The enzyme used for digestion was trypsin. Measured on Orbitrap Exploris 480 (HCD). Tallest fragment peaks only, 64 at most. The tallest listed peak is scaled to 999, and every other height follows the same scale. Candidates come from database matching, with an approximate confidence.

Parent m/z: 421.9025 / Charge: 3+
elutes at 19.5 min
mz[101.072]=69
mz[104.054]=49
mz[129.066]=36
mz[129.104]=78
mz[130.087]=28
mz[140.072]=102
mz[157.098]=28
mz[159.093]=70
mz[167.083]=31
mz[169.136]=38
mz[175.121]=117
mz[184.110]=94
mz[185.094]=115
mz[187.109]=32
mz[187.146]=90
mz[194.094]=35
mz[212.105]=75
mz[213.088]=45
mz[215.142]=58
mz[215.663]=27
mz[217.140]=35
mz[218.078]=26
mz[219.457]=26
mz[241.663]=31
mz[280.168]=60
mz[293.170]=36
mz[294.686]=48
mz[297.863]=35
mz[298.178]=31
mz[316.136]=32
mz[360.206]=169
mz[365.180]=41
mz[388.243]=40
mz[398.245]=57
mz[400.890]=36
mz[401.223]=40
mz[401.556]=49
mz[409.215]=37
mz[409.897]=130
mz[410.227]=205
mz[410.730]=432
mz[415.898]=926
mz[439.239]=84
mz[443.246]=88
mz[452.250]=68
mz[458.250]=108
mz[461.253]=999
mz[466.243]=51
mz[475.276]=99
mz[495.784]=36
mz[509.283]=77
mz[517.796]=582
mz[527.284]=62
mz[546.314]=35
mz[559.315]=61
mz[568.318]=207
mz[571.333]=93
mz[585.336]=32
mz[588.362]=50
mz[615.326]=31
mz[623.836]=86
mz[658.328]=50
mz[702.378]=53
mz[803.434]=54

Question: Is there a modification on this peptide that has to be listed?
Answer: No reportable modification.

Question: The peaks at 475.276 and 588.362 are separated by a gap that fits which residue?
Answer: The residue matching the gap of 113.086 is leucine or isoleucine (L/I), residue mass 113.084.

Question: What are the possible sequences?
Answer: QTLTTMLSGRR
ID confidence: almost certain
Next best: none found

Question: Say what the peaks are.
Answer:
175.121,y1
388.243,y3
475.276,y4
588.362,y5
294.686,y5++
360.206,y6++
410.730,y7++
461.253,y8++
517.796,y9++
568.318,y10++
458.250,y4-NH3
571.333,y5-NH3
702.378,y6-NH3
803.434,y7-NH3
452.250,y8-H2O++
509.283,y9-NH3++
559.315,y10-H2O++
212.105,b2-H2O
213.088,b2-NH3
527.284,b5-H2O
658.328,b6-H2O
101.072,a1
415.898,p-H2O+++
187.146,int(TL-CO)
215.142,int(TL)
104.054,immonium M

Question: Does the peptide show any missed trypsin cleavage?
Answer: n = 1; after R10.